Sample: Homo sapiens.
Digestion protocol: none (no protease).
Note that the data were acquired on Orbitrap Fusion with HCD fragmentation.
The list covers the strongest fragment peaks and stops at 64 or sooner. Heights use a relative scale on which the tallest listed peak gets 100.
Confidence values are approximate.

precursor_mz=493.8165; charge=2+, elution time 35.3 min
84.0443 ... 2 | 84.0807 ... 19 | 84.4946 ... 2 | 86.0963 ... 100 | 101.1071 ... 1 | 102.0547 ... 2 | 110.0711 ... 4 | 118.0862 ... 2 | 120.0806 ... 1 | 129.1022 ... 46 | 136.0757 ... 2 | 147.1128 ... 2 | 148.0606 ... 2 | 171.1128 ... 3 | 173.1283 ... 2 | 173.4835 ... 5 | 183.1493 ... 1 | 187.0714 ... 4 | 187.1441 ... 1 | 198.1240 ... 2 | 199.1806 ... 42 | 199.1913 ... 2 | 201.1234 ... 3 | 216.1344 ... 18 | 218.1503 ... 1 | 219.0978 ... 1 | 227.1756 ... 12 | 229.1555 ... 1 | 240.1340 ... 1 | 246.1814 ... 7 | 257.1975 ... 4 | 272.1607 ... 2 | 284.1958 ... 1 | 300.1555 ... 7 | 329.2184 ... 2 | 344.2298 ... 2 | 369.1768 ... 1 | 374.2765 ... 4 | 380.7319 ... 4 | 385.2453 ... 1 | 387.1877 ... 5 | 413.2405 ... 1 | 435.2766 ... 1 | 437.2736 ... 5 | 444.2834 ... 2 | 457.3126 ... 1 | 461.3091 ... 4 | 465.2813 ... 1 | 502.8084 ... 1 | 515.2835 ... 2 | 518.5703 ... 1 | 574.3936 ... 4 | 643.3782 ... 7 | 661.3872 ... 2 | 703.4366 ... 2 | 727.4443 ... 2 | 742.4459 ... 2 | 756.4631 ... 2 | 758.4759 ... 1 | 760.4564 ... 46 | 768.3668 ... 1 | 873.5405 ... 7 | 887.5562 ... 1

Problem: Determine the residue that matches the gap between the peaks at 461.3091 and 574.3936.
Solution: The peaks are 113.0845 apart, matching leucine or isoleucine (L/I) with residue mass 113.0841.

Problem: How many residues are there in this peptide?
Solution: Peptide length = 9 residues.

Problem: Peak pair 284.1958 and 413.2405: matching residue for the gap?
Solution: It works out to 129.0447, which fits glutamate (E) (residue mass 129.0426).

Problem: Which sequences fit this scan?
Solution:
1. IIGEISKKV, probability 99%

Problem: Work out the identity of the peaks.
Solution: y(1) = 118.0862; y(2) = 246.1814; y(3) = 374.2765; y(4) = 461.3091; y(5) = 574.3936; y(6) = 703.4366; y(7) = 760.4564; y(7)++ = 380.7319; y(8) = 873.5405; y(8)++ = 437.2736; b(2) = 227.1756; b(3) = 284.1958; b(4) = 413.2405; b(8)++ = 435.2766; y(2)-NH3 = 229.1555; y(4)-NH3 = 444.2834; y(7)-H2O = 742.4459; a(2) = 199.1806; a(4) = 385.2453; IG internal = 171.1128; IS-CO internal = 173.1283; GE internal = 187.0714; SK-H2O internal = 198.1240; IS internal = 201.1234; SK internal = 216.1344; KK internal = 257.1975; IGE internal = 300.1555; ISK internal = 329.2184; SKK internal = 344.2298; GEIS internal = 387.1877; ISKK internal = 457.3126; immonium E-H2O = 84.0443; immonium K-NH3 = 84.0807; immonium L/I = 86.0963; immonium K = 101.1071; immonium E = 102.0547

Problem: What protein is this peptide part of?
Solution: Pre-mRNA-splicing factor ISY1 homolog (ISY1, Q9ULR0), residues 49 to 57.

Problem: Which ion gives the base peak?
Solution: The m/z 86.0963 peak is immonium L/I, meaning the immonium ion of leucine or isoleucine.